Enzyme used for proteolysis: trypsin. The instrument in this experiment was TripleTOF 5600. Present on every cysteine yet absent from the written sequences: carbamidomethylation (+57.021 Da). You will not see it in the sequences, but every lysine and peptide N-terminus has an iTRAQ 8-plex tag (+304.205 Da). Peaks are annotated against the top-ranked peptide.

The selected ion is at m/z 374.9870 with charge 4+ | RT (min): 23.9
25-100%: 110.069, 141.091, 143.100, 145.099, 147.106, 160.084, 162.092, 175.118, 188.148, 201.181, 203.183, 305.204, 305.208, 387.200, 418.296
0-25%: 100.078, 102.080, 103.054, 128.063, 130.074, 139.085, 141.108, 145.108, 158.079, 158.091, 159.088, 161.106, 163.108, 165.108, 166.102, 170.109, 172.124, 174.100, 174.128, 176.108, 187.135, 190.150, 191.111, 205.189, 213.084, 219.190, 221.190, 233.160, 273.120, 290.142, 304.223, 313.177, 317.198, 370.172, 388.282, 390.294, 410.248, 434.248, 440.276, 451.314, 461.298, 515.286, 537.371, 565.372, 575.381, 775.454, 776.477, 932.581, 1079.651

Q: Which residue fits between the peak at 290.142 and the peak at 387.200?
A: Gap of 97.058 observed, consistent with residue mass 97.053 for proline (P).

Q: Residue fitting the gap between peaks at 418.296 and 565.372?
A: Spacing 147.076 -> phenylalanine (F), residue mass 147.068.

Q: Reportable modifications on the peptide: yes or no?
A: No.

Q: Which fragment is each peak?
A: 175.118 -> y1 +R, 290.142 -> y2 +D, 387.200 -> y3 +P, 410.248 -> y4++ +K, 932.581 -> y5 +I, 1079.651 -> y6 +F, 418.296 -> b1 +I, 565.372 -> b2 +F, 158.091 -> y1-NH3, 273.120 -> y2-NH3, 370.172 -> y3-NH3, 390.294 -> a1, 537.371 -> a2

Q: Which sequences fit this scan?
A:
#1 IFIKPDR (0.99)

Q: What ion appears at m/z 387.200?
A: Ion y3 is the peak at m/z 387.200: the last 3 residues (PDR), charge 1+.

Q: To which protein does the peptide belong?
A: Large ribosomal subunit protein uL11m (Mrpl11, Q9CQF0), residues 70 to 76.